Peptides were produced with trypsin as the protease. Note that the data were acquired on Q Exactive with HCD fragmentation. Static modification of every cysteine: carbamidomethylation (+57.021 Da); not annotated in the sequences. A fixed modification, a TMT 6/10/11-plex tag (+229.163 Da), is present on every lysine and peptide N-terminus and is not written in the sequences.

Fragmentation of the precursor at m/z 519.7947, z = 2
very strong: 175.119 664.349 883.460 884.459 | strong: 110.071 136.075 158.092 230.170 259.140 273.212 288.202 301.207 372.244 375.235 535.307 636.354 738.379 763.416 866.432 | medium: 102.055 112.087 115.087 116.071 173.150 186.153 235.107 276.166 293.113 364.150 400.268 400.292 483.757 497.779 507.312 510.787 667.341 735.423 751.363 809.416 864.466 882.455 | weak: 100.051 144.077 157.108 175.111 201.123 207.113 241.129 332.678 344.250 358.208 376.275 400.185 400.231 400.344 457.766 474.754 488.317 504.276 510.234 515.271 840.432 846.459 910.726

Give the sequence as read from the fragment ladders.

With m/z 519.7947 and charge 2+, the precursor has a neutral mass of 1037.575 Da.

y-ion series, C-terminus onward, starting at 19.018 (water plus a proton):
y1 175.119: +156.101 = R
y2 276.166: +101.047 = T
y3 375.235: +99.069 = V
y4 504.276: +129.041 = E
y5 667.341: +163.065 = Y
y6 738.379: +71.038 = A
From the end of the y ladder to the whole peptide (MH+): 300.20 = A with the terminal +229.16

Stepping through the b ions from the N-terminus, beginning from a proton (1.007):
b1 301.207: +300.200 = A with the terminal +229.16
b2 372.244: +71.037 = A
b3 535.307: +163.063 = Y
b4 664.349: +129.042 = E
b5 763.416: +99.067 = V
b6 864.466: +101.050 = T
Subtract the last b ion from the whole peptide (MH+, less water): 156.11 = R

The match is AAYEVTR (calculated mass 1037.571 Da).

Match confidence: firm, 99%
Peak labels: 175.119 (y1), 276.166 (y2), 375.235 (y3), 504.276 (y4), 667.341 (y5), 738.379 (y6), 301.207 (b1), 372.244 (b2), 535.307 (b3), 664.349 (b4), 763.416 (b5), 864.466 (b6), 157.108 (y1-18), 158.092 (y1-17), 259.140 (y2-17), 358.208 (y3-17), 846.459 (b6-18), 273.212 (a1), 344.250 (a2), 507.312 (a3), 636.354 (a4), 735.423 (a5), 510.787 (parent-18^2), 201.123 (int VT), 207.113 (int AY-28), 235.107 (int AY), 293.113 (int YE), 364.150 (int AYE), 102.055 (Imm-E), 112.087 (Imm-R-17), 136.075 (Imm-Y), 230.170 (whole tag)